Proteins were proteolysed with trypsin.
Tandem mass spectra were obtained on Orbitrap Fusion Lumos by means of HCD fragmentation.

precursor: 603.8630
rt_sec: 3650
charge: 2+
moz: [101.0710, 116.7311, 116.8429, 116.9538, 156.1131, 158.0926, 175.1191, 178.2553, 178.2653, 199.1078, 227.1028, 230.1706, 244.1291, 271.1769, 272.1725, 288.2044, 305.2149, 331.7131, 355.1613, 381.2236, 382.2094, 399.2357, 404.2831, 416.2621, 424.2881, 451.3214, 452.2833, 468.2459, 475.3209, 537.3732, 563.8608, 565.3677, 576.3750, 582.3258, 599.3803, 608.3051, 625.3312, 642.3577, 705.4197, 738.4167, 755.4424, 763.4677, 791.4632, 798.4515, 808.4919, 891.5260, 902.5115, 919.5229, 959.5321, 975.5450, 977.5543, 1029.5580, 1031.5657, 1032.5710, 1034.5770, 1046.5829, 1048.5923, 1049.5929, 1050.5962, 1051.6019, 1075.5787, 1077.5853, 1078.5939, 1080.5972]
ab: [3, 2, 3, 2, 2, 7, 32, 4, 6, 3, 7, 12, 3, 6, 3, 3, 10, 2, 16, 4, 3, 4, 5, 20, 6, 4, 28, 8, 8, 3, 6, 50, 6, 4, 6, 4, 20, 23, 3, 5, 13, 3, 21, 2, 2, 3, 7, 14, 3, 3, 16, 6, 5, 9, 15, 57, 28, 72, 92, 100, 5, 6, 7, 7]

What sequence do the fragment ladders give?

Precursor m/z 603.8630, charge 2+, neutral mass 1205.711 Da.

The y ladder begins at 19.018 (water plus a proton) and is read from the C-terminus:
y1 175.1191: +156.1013 = R
y2 288.2044: +113.0853 = L/I
y3 416.2621: +128.0577 = Q
y5 642.3577: +226.0956 = possibly E + P (order not shown)
y6 755.4424: +113.0847 = L/I
Step from the final y ion to the whole peptide (MH+): 451.28 = F with the terminal +304.21

Beginning at a proton (1.007), read the b ions from the N-terminus:
b1 452.2833: +451.2760 = F with the terminal +304.21
b2 565.3677: +113.0844 = L/I
b4 791.4632: +226.0955 = possibly E + P (order not shown)
b5 919.5229: +128.0597 = Q
The gap from the last b ion to the whole peptide (MH+, less water) is 269.19, which corresponds to possibly L/I + R (order not shown)

From these steps alone: (+304.21)-FL<226.0955>QLR. Mass does not tell L from I, so L stands for either.

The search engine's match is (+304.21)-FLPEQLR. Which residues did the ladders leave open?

- PE: calculated 226.095, observed 226.0955
Whole peptide: calculated 1205.709 Da, measured 1205.711.

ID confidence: 99%
Ion assignments: y1 at 175.1191 | y2 at 288.2044 | y3 at 416.2621 | y5 at 642.3577 | y6 at 755.4424 | b1 at 452.2833 | b2 at 565.3677 | b4 at 791.4632 | b5 at 919.5229 | y1-NH3 at 158.0926 | y2-NH3 at 271.1769 | y3-NH3 at 399.2357 | y5-NH3 at 625.3312 | y6-NH3 at 738.4167 | a1 at 424.2881 | a2 at 537.3732 | a4 at 763.4677 | a5 at 891.5260 | internal PEQ at 355.1613 | internal LPEQ at 468.2459 | imm Q at 101.0710 | intact tag at 305.2149